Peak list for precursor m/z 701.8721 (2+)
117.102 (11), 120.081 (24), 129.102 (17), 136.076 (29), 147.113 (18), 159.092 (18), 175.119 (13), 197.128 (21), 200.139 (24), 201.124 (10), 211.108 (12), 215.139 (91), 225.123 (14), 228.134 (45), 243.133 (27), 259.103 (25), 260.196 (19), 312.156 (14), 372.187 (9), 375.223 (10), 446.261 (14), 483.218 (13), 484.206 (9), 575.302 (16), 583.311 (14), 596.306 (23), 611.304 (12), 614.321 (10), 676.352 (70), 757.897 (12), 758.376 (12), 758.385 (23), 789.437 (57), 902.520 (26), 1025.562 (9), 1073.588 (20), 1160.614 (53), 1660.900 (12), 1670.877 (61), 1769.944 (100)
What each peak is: 147.113 [y1+ +K] | 260.196 [y2+ +L] | 375.223 [y3+ +D] | 446.261 [y4+ +A] | 575.302 [y5+ +E] | 676.352 [y6+ +T] | 789.437 [y7+ +L] | 902.520 [y8+ +L] | 1073.588 [y10+ +GN] | 1160.614 [y11+ +S] | 243.133 [b2+ +EL] | 614.321 [b6+] | 129.102 [y1-H2O+] | 225.123 [b2-H2O+] | 312.156 [b3-H2O+] | 483.218 [b5-H2O+] | 484.206 [b5-NH3+] | 596.306 [b6-H2O+] | 215.139 [a2+] | 200.139 [internal NL-CO] | 201.124 [internal LS] | 228.134 [internal NL] | 259.103 [internal SGN] | 372.187 [internal LSGN]
Interpretation: ELSGNLLTEADLK
Confidence: 99%
PTMs: none | Share of listed intensity explained: 62% | Cleavages seen: 10 of 12 | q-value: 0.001 | Order not shown by the fragments: E1-L2, G4-N5

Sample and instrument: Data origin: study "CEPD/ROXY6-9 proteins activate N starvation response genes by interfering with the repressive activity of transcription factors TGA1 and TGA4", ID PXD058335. Organism of origin: Arabidopsis thaliana. Proteins were subjected to digestion with trypsin. Data were collected on Q Exactive HF. These are deconvoluted peaks, so an ion of higher charge, the precursor included, can appear at its 1+ m/z.